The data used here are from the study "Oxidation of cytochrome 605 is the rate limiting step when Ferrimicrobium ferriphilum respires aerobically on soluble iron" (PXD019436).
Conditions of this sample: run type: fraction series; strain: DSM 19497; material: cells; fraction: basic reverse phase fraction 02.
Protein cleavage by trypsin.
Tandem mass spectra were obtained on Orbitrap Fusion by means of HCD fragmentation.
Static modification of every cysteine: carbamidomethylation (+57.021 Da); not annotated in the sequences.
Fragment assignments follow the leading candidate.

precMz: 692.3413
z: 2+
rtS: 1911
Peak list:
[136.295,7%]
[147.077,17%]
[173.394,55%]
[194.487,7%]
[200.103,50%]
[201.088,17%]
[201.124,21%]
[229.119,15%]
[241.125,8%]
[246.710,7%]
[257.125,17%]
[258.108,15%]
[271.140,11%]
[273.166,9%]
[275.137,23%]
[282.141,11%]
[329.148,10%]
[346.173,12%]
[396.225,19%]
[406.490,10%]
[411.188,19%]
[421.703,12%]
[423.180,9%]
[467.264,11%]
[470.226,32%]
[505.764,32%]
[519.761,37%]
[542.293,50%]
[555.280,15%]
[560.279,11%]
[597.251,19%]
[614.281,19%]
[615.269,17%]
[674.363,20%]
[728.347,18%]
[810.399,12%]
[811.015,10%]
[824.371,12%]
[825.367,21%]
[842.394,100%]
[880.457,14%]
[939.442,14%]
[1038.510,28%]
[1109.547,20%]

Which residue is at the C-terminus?
G = glycine.

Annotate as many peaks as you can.
ion	m/z
y(2)	147.077
internal AQ	200.103
internal AE	201.088
a(2)	201.124
b(2)	229.119
y(3)-H2O	257.125
y(3)-NH3	258.108
internal AQA	271.140
y(3)	275.137
y(4)-NH3	329.148
y(4)	346.173
internal PVAQ	396.225
b(4)-H2O	411.188
internal PVAQA	467.264
y(6)	542.293
b(6)-H2O	597.251
b(6)	615.269
b(7)	728.347
b(8)-H2O	824.371
b(8)-NH3	825.367
b(8)	842.394
y(9)-H2O	880.457
b(9)	939.442
b(10)	1038.510
b(11)	1109.547

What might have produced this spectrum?
EVAEGELNPVAQAG
Chance of being right: 0.99